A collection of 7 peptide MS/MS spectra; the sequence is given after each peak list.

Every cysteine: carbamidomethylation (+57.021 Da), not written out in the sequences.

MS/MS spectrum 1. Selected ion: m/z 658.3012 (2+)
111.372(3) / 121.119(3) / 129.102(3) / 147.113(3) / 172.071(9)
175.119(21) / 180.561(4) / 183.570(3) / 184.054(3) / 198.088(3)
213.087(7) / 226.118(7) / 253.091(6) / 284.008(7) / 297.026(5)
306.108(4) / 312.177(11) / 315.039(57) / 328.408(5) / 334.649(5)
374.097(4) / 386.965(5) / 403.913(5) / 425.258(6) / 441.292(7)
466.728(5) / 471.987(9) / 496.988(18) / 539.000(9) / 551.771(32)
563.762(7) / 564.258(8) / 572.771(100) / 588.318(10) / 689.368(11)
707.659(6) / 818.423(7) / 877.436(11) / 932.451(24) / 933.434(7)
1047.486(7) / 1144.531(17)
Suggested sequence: GNPDNETYLHR
Estimated probability: 99%
Molecular formula: C55H82N18O20
Precursor mass error: -5.6 ppm
Ions assigned:
111.372(3) <none> / 121.119(3) <none> / 129.102(3) <none> / 147.113(3) <none> / 172.071(9) <b2>
175.119(21) <y1> / 180.561(4) <none> / 183.570(3) <none> / 184.054(3) <none> / 198.088(3) <none>
213.087(7) <internal PD> / 226.118(7) <none> / 253.091(6) <none> / 284.008(7) <none> / 297.026(5) <none>
306.108(4) <none> / 312.177(11) <y2> / 315.039(57) <none> / 328.408(5) <none> / 334.649(5) <none>
374.097(4) <none> / 386.965(5) <none> / 403.913(5) <none> / 425.258(6) <y3> / 441.292(7) <none>
466.728(5) <y7²⁺> / 471.987(9) <none> / 496.988(18) <none> / 539.000(9) <none> / 551.771(32) <none>
563.762(7) <y9-H2O²⁺> / 564.258(8) <y9-NH3²⁺> / 572.771(100) <y9²⁺> / 588.318(10) <y4> / 689.368(11) <y5>
707.659(6) <none> / 818.423(7) <y6> / 877.436(11) <none> / 932.451(24) <y7> / 933.434(7) <none>
1047.486(7) <y8> / 1144.531(17) <y9>

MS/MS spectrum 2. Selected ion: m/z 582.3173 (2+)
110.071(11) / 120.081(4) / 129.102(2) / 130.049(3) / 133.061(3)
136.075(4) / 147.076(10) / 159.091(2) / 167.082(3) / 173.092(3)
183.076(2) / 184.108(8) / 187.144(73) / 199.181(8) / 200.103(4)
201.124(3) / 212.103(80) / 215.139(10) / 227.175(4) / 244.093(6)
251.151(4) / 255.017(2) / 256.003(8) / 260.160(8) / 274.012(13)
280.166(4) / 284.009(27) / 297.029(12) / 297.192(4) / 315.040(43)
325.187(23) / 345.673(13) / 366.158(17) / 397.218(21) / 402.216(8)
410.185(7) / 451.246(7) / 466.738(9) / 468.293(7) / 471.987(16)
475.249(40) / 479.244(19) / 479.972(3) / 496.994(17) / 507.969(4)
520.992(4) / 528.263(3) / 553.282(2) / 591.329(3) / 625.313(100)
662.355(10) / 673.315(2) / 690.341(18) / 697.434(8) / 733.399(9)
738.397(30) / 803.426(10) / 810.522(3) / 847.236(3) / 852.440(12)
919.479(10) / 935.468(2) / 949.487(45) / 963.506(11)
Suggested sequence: TIPNIPMHIQ
Estimated probability: 99%
Molecular formula: C52H86N14O14S
Precursor mass error: +2.7 ppm
Ions assigned:
110.071(11) <imm. H> / 120.081(4) <none> / 129.102(2) <none> / 130.049(3) <y1-NH3> / 133.061(3) <none>
136.075(4) <none> / 147.076(10) <y1> / 159.091(2) <none> / 167.082(3) <none> / 173.092(3) <none>
183.076(2) <none> / 184.108(8) <internal PN-CO> / 187.144(73) <a2> / 199.181(8) <none> / 200.103(4) <none>
201.124(3) <none> / 212.103(80) <internal PN> / 215.139(10) <b2> / 227.175(4) <none> / 244.093(6) <none>
251.151(4) <internal HI> / 255.017(2) <none> / 256.003(8) <none> / 260.160(8) <y2> / 274.012(13) <none>
280.166(4) <none> / 284.009(27) <none> / 297.029(12) <none> / 297.192(4) <none> / 315.040(43) <none>
325.187(23) <internal IPN> / 345.673(13) <none> / 366.158(17) <internal PMH> / 397.218(21) <y3> / 402.216(8) <none>
410.185(7) <none> / 451.246(7) <none> / 466.738(9) <y8-NH3²⁺> / 468.293(7) <none> / 471.987(16) <none>
475.249(40) <y8²⁺> / 479.244(19) <internal IPMH> / 479.972(3) <none> / 496.994(17) <none> / 507.969(4) <none>
520.992(4) <none> / 528.263(3) <y4> / 553.282(2) <internal PNIPM> / 591.329(3) <none> / 625.313(100) <y5>
662.355(10) <none> / 673.315(2) <none> / 690.341(18) <internal PNIPMH> / 697.434(8) <none> / 733.399(9) <none>
738.397(30) <y6> / 803.426(10) <none> / 810.522(3) <none> / 847.236(3) <none> / 852.440(12) <y7>
919.479(10) <none> / 935.468(2) <none> / 949.487(45) <y8> / 963.506(11) <none>

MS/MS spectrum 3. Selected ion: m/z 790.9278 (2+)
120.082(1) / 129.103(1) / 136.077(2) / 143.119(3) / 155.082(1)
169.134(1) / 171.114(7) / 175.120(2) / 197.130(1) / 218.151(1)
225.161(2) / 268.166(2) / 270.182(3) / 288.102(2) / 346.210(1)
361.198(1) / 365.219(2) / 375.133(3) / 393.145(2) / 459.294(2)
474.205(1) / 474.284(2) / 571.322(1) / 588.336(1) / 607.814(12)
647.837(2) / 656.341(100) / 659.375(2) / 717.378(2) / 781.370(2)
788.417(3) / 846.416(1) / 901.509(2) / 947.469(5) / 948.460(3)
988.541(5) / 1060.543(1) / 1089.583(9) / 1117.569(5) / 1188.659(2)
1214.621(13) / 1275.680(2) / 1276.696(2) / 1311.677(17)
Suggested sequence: GIVPPGLTENELWR
Estimated probability: 99%
Molecular formula: C72H113N19O21
Precursor mass error: +3.3 ppm
Ions assigned:
120.082(1) <none> / 129.103(1) <none> / 136.077(2) <none> / 143.119(3) <a2> / 155.082(1) <internal PG>
169.134(1) <internal VP-CO> / 171.114(7) <b2> / 175.120(2) <y1> / 197.130(1) <internal VP> / 218.151(1) <none>
225.161(2) <none> / 268.166(2) <internal PGL> / 270.182(3) <b3> / 288.102(2) <none> / 346.210(1) <none>
361.198(1) <y2> / 365.219(2) <internal PPGL> / 375.133(3) <none> / 393.145(2) <none> / 459.294(2) <none>
474.205(1) <none> / 474.284(2) <y3> / 571.322(1) <none> / 588.336(1) <none> / 607.814(12) <y10²⁺>
647.837(2) <none> / 656.341(100) <y11²⁺> / 659.375(2) <none> / 717.378(2) <y5> / 781.370(2) <none>
788.417(3) <none> / 846.416(1) <y6> / 901.509(2) <none> / 947.469(5) <y7> / 948.460(3) <none>
988.541(5) <none> / 1060.543(1) <y8> / 1089.583(9) <none> / 1117.569(5) <y9> / 1188.659(2) <none>
1214.621(13) <y10> / 1275.680(2) <none> / 1276.696(2) <none> / 1311.677(17) <y11>

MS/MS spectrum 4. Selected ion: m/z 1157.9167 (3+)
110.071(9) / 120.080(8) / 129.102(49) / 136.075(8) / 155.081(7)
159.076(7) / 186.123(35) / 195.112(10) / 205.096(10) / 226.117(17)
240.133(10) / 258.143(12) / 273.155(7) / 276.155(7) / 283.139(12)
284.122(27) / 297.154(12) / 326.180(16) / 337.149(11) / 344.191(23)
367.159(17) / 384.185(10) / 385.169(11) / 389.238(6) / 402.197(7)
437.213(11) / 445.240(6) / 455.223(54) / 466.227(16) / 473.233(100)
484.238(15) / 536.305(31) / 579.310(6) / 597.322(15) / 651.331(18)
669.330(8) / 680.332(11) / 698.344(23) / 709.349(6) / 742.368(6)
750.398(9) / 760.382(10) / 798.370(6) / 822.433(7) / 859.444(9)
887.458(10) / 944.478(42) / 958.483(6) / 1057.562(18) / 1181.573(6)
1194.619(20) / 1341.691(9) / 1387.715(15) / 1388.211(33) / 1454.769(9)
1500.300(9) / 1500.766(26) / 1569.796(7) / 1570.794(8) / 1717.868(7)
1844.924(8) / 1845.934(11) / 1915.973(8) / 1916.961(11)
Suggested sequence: ASGKEPQPGETVIYVAGAFDLFHIGHVDFLEK
Estimated probability: 99%
Molecular formula: C161H239N39O47
Precursor mass error: -6.6 ppm
Ions assigned:
110.071(9) <imm. H> / 120.080(8) <imm. F> / 129.102(49) <y1-H2O> / 136.075(8) <imm. Y> / 155.081(7) <internal PG>
159.076(7) <b2> / 186.123(35) <internal GK> / 195.112(10) <none> / 205.096(10) <none> / 226.117(17) <internal PQ>
240.133(10) <none> / 258.143(12) <y2-H2O> / 273.155(7) <internal SGK> / 276.155(7) <y2> / 283.139(12) <internal QPG>
284.122(27) <internal PGE> / 297.154(12) <none> / 326.180(16) <b4-H2O> / 337.149(11) <none> / 344.191(23) <b4>
367.159(17) <none> / 384.185(10) <none> / 385.169(11) <internal PGET> / 389.238(6) <y3> / 402.197(7) <internal SGKE>
437.213(11) <none> / 445.240(6) <a5> / 455.223(54) <b5-H2O> / 466.227(16) <none> / 473.233(100) <b5>
484.238(15) <internal PGETV> / 536.305(31) <y4> / 579.310(6) <none> / 597.322(15) <internal PGETVI> / 651.331(18) <y5>
669.330(8) <none> / 680.332(11) <b7-H2O> / 698.344(23) <b7> / 709.349(6) <none> / 742.368(6) <none>
750.398(9) <y6> / 760.382(10) <none> / 798.370(6) <none> / 822.433(7) <none> / 859.444(9) <none>
887.458(10) <y7> / 944.478(42) <y8> / 958.483(6) <y17²⁺> / 1057.562(18) <y9> / 1181.573(6) <b12>
1194.619(20) <y10> / 1341.691(9) <y11> / 1387.715(15) <y25²⁺> / 1388.211(33) <y25²⁺ isotope> / 1454.769(9) <y12>
1500.300(9) <none> / 1500.766(26) <none> / 1569.796(7) <y13> / 1570.794(8) <y13 isotope> / 1717.868(7) <none>
1844.924(8) <y16> / 1845.934(11) <y16 isotope> / 1915.973(8) <y17> / 1916.961(11) <y17 isotope>

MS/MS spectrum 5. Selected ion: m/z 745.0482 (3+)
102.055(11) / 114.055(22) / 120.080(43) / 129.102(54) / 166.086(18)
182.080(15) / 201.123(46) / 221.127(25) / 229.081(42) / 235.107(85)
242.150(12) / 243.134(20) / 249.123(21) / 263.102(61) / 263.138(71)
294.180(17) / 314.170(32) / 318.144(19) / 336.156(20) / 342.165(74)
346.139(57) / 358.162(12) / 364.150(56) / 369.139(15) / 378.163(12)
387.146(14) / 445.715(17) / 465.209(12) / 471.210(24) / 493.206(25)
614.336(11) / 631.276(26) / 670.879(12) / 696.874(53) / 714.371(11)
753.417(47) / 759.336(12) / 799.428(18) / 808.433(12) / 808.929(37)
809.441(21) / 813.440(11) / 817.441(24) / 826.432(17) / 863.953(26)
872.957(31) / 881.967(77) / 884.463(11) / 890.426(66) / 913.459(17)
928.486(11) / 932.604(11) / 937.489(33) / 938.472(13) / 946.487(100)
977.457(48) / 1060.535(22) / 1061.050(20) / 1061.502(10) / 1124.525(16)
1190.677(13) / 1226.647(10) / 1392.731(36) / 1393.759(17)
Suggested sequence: [Acetyl]-ADLEEQLSDEEKVRIAAKF
Estimated probability: 99%
Molecular formula: C97H157N25O35
Precursor mass error: -2.1 ppm
Ions assigned:
102.055(11) <imm. E> / 114.055(22) <b1> / 120.080(43) <imm. F> / 129.102(54) <none> / 166.086(18) <y1>
182.080(15) <none> / 201.123(46) <internal LS> / 221.127(25) <none> / 229.081(42) <b2> / 235.107(85) <none>
242.150(12) <internal QL> / 243.134(20) <internal LE> / 249.123(21) <none> / 263.102(61) <none> / 263.138(71) <none>
294.180(17) <y2> / 314.170(32) <a3> / 318.144(19) <none> / 336.156(20) <none> / 342.165(74) <b3>
346.139(57) <none> / 358.162(12) <internal DLE> / 364.150(56) <none> / 369.139(15) <internal EEQ-H2O> / 378.163(12) <none>
387.146(14) <internal EEQ> / 445.715(17) <none> / 465.209(12) <none> / 471.210(24) <b4> / 493.206(25) <none>
614.336(11) <none> / 631.276(26) <none> / 670.879(12) <none> / 696.874(53) <y12²⁺> / 714.371(11) <none>
753.417(47) <y13²⁺> / 759.336(12) <none> / 799.428(18) <none> / 808.433(12) <y14-H2O²⁺> / 808.929(37) <y14-NH3²⁺>
809.441(21) <none> / 813.440(11) <none> / 817.441(24) <y14²⁺> / 826.432(17) <none> / 863.953(26) <none>
872.957(31) <y15-H2O²⁺> / 881.967(77) <y15²⁺> / 884.463(11) <none> / 890.426(66) <none> / 913.459(17) <none>
928.486(11) <none> / 932.604(11) <y8> / 937.489(33) <y16-H2O²⁺> / 938.472(13) <none> / 946.487(100) <y16²⁺>
977.457(48) <none> / 1060.535(22) <y18²⁺> / 1061.050(20) <none> / 1061.502(10) <none> / 1124.525(16) <none>
1190.677(13) <y10> / 1226.647(10) <none> / 1392.731(36) <y12> / 1393.759(17) <none>

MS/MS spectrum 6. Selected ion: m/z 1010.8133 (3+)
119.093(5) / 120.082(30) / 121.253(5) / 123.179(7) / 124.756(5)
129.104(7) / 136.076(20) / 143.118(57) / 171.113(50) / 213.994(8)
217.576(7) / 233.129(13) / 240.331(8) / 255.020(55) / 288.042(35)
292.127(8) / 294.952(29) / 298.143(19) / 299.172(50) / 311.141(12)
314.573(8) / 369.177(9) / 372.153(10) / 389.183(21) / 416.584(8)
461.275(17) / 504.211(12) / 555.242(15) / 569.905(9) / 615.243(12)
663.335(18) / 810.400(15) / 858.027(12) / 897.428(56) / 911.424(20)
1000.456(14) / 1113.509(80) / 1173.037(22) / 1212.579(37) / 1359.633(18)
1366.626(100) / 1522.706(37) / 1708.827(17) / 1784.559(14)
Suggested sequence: AVQPYQDQTYQSVYFVSESFSDAKDK
Estimated probability: 90%
Molecular formula: C136H196N32O47
Precursor mass error: +8.2 ppm
Ions assigned:
119.093(5) <none> / 120.082(30) <imm. F> / 121.253(5) <none> / 123.179(7) <none> / 124.756(5) <none>
129.104(7) <y1-H2O> / 136.076(20) <imm. Y> / 143.118(57) <a2> / 171.113(50) <b2> / 213.994(8) <none>
217.576(7) <none> / 233.129(13) <none> / 240.331(8) <none> / 255.020(55) <none> / 288.042(35) <none>
292.127(8) <none> / 294.952(29) <none> / 298.143(19) <none> / 299.172(50) <b3> / 311.141(12) <internal YF>
314.573(8) <none> / 369.177(9) <none> / 372.153(10) <internal QDQ> / 389.183(21) <internal QPY> / 416.584(8) <none>
461.275(17) <y4> / 504.211(12) <internal PYQD> / 555.242(15) <none> / 569.905(9) <none> / 615.243(12) <none>
663.335(18) <y6> / 810.400(15) <y7> / 858.027(12) <none> / 897.428(56) <y8> / 911.424(20) <y23³⁺>
1000.456(14) <y17²⁺> / 1113.509(80) <y10> / 1173.037(22) <none> / 1212.579(37) <y11> / 1359.633(18) <y12>
1366.626(100) <y23²⁺> / 1522.706(37) <y13> / 1708.827(17) <y15> / 1784.559(14) <none>

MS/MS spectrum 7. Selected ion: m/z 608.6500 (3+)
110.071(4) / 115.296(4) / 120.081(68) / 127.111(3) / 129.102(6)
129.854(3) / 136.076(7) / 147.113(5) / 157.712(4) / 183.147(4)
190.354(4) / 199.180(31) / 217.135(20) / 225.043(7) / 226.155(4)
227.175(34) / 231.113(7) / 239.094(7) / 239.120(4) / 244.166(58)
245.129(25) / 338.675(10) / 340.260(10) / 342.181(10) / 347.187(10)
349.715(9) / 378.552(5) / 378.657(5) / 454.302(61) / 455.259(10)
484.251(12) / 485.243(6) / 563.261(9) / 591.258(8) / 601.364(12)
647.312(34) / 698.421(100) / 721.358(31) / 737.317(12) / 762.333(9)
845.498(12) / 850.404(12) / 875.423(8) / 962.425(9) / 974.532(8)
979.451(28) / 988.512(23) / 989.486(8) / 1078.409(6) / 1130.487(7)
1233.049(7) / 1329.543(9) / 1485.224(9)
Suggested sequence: LEHNNLEEFPFPLPK
Estimated probability: 99%
Molecular formula: C86H126N20O24
Precursor mass error: +1.5 ppm
Ions assigned:
110.071(4) <imm. H> / 115.296(4) <none> / 120.081(68) <imm. F> / 127.111(3) <none> / 129.102(6) <y1-H2O>
129.854(3) <none> / 136.076(7) <none> / 147.113(5) <y1> / 157.712(4) <none> / 183.147(4) <none>
190.354(4) <none> / 199.180(31) <none> / 217.135(20) <internal FP-CO> / 225.043(7) <none> / 226.155(4) <y2-H2O>
227.175(34) <none> / 231.113(7) <none> / 239.094(7) <none> / 239.120(4) <none> / 244.166(58) <y2>
245.129(25) <internal FP> / 338.675(10) <none> / 340.260(10) <none> / 342.181(10) <internal PFP> / 347.187(10) <none>
349.715(9) <y6²⁺> / 378.552(5) <none> / 378.657(5) <none> / 454.302(61) <y4> / 455.259(10) <none>
484.251(12) <none> / 485.243(6) <none> / 563.261(9) <none> / 591.258(8) <b5-NH3> / 601.364(12) <y5>
647.312(34) <none> / 698.421(100) <y6> / 721.358(31) <b6> / 737.317(12) <none> / 762.333(9) <none>
845.498(12) <y7> / 850.404(12) <b7> / 875.423(8) <none> / 962.425(9) <b8-NH3> / 974.532(8) <y8>
979.451(28) <b8> / 988.512(23) <none> / 989.486(8) <none> / 1078.409(6) <none> / 1130.487(7) <none>
1233.049(7) <none> / 1329.543(9) <none> / 1485.224(9) <none>

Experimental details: The sample is from Homo sapiens. Acquired with HCD fragmentation.